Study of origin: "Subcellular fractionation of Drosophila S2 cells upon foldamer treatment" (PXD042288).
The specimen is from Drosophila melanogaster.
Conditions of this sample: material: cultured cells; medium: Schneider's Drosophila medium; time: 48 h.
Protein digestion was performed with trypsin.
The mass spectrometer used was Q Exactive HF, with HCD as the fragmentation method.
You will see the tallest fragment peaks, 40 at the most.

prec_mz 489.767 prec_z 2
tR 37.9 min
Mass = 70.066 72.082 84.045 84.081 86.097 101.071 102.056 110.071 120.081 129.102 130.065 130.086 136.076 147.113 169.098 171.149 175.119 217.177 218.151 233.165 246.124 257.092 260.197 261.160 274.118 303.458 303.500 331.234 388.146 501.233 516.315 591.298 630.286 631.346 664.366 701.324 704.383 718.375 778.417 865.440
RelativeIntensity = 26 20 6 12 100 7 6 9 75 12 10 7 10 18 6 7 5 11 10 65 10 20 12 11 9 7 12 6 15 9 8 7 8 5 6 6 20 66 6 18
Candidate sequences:
- LFSDNALAK	secure
Modifications: none
Elemental formula: C44H71N11O14
Theoretical neutral mass: 977.5182 Da
Bond coverage: 7 of 8
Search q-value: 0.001
Source protein: tRNA (32-2'-O)-methyltransferase regulator THADA (THADA, Q9VWB9)
Location: 97-105
Precursor neutral mass: 977.519 Da
Residues the ladder does not order: N5-A6
Matched peaks: 147.113 y1; 218.151 y2; 331.234 y3; 516.315 y5; 631.346 y6; 718.375 y7; 865.440 y8; 261.160 b2; 129.102 y1-H2O; 130.086 y1-NH3; 630.286 b6-H2O; 233.165 a2; 388.146 internal-SDNA; 84.081 imm. K-NH3; 86.097 imm. L/I; 120.081 imm. F